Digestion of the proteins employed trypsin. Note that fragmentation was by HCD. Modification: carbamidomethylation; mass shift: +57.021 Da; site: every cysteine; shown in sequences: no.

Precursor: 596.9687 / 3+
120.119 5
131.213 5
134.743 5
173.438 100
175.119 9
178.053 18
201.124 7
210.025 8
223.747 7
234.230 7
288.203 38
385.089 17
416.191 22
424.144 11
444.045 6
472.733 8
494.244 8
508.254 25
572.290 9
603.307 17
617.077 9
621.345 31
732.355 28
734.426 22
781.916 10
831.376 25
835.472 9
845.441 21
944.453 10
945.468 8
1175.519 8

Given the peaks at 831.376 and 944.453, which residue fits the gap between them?
With a residue mass of 113.084, leucine or isoleucine (L/I) matches the gap of 113.077.

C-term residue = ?
Arginine [R].

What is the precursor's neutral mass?
In daltons, 1787.884, from (m/z − 1.00728) × 3.

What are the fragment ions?
175.12 y1, 201.12 a2, 288.20 y2, 416.19 b7++, 472.73 b8++, 494.24 b4, 603.31 y5, 732.36 y6, 831.38 b7, 845.44 y7, 944.45 b8

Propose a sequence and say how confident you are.
DLQHHEAIIEEADIR
Certainty: near certain